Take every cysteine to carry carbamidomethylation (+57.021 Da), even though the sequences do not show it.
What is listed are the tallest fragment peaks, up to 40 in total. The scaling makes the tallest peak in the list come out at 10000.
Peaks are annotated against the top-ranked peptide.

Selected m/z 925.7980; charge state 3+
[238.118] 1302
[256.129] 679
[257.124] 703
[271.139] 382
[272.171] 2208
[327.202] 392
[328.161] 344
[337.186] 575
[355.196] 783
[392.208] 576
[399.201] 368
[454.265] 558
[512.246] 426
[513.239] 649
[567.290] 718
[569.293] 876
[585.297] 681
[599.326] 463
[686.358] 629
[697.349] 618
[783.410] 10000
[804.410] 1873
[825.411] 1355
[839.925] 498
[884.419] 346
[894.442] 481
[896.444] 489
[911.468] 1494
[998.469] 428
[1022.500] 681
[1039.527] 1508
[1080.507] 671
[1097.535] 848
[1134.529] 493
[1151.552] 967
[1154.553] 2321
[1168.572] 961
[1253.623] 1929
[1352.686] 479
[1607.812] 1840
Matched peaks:
238.118  int(PGT-H2O)
256.129  int(PGT)
257.124  int(QQ)
271.139  b(3)
272.171  y(2)
328.161  int(AQQ)
355.196  int(PGTV)
392.208  y(8)(2+)
399.201  b(4)
454.265  int(PGTVV)
512.246  int(PSGGNV)
567.290  b(6)-H2O
569.293  int(PGTVVD)
585.297  b(6)
599.326  y(6)
686.358  y(7)
783.410  y(8)
804.410  y(16)(2+)
839.925  y(17)(2+)
884.419  b(9)
894.442  y(9)-NH3
911.468  y(9)
998.469  b(10)
1022.500  y(10)-NH3
1039.527  y(10)
1080.507  b(11)-NH3
1097.535  b(11)
1151.552  b(12)-NH3
1154.553  y(11)
1168.572  b(12)
1253.623  y(12)
1352.686  y(13)
1607.812  y(16)
Leading candidate: AAQQSVANNNVAPGTVVDQQPSGGNVPR
Conf.: 99%
Modifications: none; Chemical formula: C114H187N39O42; Theoretical neutral mass: 2774.3696 Da; Mass error: +0.9 ppm; Protein: non-specific serine/threonine protein kinase (FRAAL6755, Q0RB10); Taxon: Frankia alni

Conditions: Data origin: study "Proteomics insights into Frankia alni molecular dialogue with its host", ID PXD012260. Sample source (organism): Frankia alni ACN14a. The sample: strain: ACN14a. The peptides come from proteins digested with trypsin. The measurements were made on Q Exactive.